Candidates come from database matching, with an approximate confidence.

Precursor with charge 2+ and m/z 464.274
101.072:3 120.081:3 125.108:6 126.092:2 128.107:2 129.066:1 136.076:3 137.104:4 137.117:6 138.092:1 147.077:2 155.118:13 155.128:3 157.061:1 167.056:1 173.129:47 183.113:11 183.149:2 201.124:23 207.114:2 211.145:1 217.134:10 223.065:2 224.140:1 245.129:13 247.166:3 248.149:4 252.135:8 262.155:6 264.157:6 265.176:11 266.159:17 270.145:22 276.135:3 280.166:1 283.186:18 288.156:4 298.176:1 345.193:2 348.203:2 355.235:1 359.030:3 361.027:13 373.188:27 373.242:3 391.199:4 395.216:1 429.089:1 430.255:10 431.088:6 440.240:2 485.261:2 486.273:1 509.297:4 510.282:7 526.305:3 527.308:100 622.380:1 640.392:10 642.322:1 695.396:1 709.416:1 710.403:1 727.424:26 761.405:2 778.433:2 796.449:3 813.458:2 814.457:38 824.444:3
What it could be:
* LSSLPFQK[Label:13C(6)15N(2)]	0.99
Mods: a heavy SILAC label on K8; Elemental formula: C37[13C]6H70N8[15N]2O12; Theoretical neutral mass: 926.5317 Da; Matched intensity: 79%; Bond coverage: 7 of 7; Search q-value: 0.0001; Measured neutral mass: 926.533 Da
Interpreted peaks:
101.072  imm. Q
120.081  imm. F
137.117  y1-18
155.128  y1
173.129  a2
183.113  b2-18
183.149  int(LP-28)
201.124  b2
211.145  int(LP)
217.134  int(PF-28)
245.129  int(PF)
264.157  y4^2
265.176  y2-18
266.159  y2-17
270.145  b3-18
276.135  int(FQ)
280.166  int(SLP-18)
283.186  y2
288.156  b3
298.176  int(SLP)
373.188  int(PFQ)
430.255  y3
486.273  int(LPFQ)
509.297  y4-18
510.282  y4-17
527.308  y4
640.392  y5
709.416  y6-18
710.403  y6-17
727.424  y6
796.449  y7-18
814.457  y7

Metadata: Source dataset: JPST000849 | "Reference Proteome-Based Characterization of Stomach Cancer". The sample was taken from Homo sapiens. Experimental condition: strain: MKN-74; material: cells; health: stomach cancer; fraction: fraction 7. Enzymatic digestion was performed using trypsin. The fragmentation method was HCD, and the measurements were made on Q Exactive.